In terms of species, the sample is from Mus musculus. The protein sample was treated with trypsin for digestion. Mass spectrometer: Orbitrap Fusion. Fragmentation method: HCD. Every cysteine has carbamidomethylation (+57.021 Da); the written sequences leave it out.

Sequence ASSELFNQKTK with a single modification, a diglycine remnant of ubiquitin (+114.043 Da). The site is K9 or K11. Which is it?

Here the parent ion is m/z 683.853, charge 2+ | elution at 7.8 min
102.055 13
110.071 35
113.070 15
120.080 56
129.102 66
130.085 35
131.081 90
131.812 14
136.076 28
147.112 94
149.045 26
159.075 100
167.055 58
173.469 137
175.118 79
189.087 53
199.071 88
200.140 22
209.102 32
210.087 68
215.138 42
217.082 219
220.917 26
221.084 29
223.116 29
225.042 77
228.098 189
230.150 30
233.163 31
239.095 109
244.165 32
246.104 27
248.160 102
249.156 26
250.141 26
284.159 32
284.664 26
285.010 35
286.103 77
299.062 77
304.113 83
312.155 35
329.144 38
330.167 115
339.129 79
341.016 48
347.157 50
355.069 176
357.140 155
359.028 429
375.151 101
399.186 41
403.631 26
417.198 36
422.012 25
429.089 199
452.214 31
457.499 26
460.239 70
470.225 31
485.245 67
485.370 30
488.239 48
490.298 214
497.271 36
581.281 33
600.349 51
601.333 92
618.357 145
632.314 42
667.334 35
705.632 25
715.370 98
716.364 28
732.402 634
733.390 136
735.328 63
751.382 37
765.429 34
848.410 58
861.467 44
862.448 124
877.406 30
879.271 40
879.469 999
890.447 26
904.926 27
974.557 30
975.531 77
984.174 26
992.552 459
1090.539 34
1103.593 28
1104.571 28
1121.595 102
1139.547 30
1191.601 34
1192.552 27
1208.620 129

Modification site K9, peptide ASSELFNQK(+114.04)TK. K9 fits y(1) at 147.112 and y(2) at 248.160; the alternative, K11, fails to.

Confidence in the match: 0.99
Assignments: 102.055 -> imm E, 120.080 -> imm F, 129.102 -> y(1)-H2O, 130.085 -> y(1)-NH3, 131.081 -> a(2), 147.112 -> y(1), 159.075 -> b(2), 189.087 -> internal-SE-CO, 199.071 -> internal-SE-H2O, 217.082 -> internal-SE, 228.098 -> b(3)-H2O, 230.150 -> y(2)-H2O, 248.160 -> y(2), 286.103 -> internal-SSE-H2O, 304.113 -> internal-SSE, 312.155 -> internal-SEL-H2O, 330.167 -> internal-SEL, 347.157 -> a(4), 357.140 -> b(4)-H2O, 375.151 -> b(4), 417.198 -> internal-SSEL, 460.239 -> a(5), 470.225 -> b(5)-H2O, 485.245 -> internal-NQK(+114.04), 488.239 -> b(5), 490.298 -> y(3), 600.349 -> y(4)-H2O, 601.333 -> y(4)-NH3, 618.357 -> y(4), 632.314 -> internal-FNQK(+114.04), 715.370 -> y(5)-NH3, 732.402 -> y(5), 862.448 -> y(6)-NH3, 877.406 -> b(8), 879.469 -> y(6), 975.531 -> y(7)-NH3, 992.552 -> y(7), 1103.593 -> y(8)-H2O, 1104.571 -> y(8)-NH3, 1121.595 -> y(8), 1191.601 -> y(9)-NH3, 1208.620 -> y(9)